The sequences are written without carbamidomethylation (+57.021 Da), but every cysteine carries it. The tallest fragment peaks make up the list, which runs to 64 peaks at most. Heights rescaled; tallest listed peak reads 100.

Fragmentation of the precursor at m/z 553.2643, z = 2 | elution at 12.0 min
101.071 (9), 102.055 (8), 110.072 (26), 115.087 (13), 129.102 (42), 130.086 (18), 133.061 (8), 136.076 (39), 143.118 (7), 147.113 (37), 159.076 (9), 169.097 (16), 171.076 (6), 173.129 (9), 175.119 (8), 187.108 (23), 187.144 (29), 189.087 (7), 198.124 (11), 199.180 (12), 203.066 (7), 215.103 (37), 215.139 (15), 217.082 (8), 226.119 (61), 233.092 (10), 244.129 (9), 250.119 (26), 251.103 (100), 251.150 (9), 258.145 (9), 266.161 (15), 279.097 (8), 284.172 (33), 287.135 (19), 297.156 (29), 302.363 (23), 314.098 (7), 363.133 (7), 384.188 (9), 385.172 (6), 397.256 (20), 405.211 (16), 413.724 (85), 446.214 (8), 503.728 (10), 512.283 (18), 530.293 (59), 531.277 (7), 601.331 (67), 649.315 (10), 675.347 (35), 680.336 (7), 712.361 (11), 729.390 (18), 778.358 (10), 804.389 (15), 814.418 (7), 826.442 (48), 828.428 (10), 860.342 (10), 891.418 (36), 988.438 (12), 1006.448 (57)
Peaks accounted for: 147.113 (y1 +K) | 284.172 (y2 +H) | 397.256 (y3 +L) | 512.283 (y4 +D) | 675.347 (y5 +Y) | 804.389 (y6 +E) | 891.418 (y7 +S) | 446.214 (y7++) | 1006.448 (y8 +N(+0.98)) | 503.728 (y8++) | 215.103 (b2 +VN(+0.98)) | 129.102 (y1-H2O) | 130.086 (y1-NH3) | 266.161 (y2-H2O) | 988.438 (y8-H2O) | 187.108 (a2) | 102.055 (imm. E) | 110.072 (imm. H) | 136.076 (imm. Y)
Potential peptides: {"VN(+0.98)SEYDLHK": 0.99}
Mods: deamidation on N2; Formula: C48H72N12O18; Monoisotopic mass: 1104.5088 Da; Mass error: +4.8 ppm; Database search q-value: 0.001; Protein's organism: Legionella pneumophila; Neutral mass: 1104.514 Da

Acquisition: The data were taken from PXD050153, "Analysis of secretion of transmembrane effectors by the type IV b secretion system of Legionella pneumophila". Species sampled: Legionella pneumophila. The proteins underwent trypsin digestion. Spectra were acquired by HCD fragmentation; the instrument was Q Exactive.